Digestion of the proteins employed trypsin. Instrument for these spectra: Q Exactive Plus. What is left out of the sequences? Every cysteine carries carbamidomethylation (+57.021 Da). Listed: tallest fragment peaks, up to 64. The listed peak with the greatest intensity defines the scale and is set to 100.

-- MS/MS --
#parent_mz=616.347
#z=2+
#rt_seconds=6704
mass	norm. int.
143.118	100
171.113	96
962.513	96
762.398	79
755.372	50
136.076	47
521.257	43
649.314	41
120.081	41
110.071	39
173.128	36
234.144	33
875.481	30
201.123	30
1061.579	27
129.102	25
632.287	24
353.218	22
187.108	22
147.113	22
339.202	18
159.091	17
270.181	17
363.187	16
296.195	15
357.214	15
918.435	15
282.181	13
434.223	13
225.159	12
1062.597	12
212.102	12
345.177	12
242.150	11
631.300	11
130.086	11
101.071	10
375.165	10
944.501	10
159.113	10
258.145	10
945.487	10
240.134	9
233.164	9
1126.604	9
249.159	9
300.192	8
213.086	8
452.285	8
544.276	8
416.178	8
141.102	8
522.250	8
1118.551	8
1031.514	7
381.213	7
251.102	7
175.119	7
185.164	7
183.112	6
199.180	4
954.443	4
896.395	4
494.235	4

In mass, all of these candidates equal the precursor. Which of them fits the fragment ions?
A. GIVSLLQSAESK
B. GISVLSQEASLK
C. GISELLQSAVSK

A. The number of matched b and y ions is 13 for A, 7 for B and 5 for C.

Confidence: 99%
Assignments: 101.071 immonium Q | 129.102 y1-H2O | 130.086 y1-NH3 | 143.118 a2 | 147.113 y1 | 159.113 internal-VS-CO | 171.113 b2 | 173.128 internal-SL-CO | 183.112 internal-SL-H2O | 187.108 internal-VS | 201.123 internal-SL | 234.144 y2 | 242.150 internal-LQ | 270.181 b3 | 282.181 internal-IVS-H2O | 300.192 internal-IVS | 339.202 b4-H2O | 345.177 y3-H2O | 357.214 b4 | 363.187 y3 | 416.178 internal-QSAE | 434.223 y4 | 452.285 b5-H2O | 521.257 y5 | 631.300 y6-H2O | 632.287 y6-NH3 | 649.314 y6 | 762.398 y7 | 875.481 y8 | 944.501 y9-H2O | 945.487 y9-NH3 | 962.513 y9 | 1061.579 y10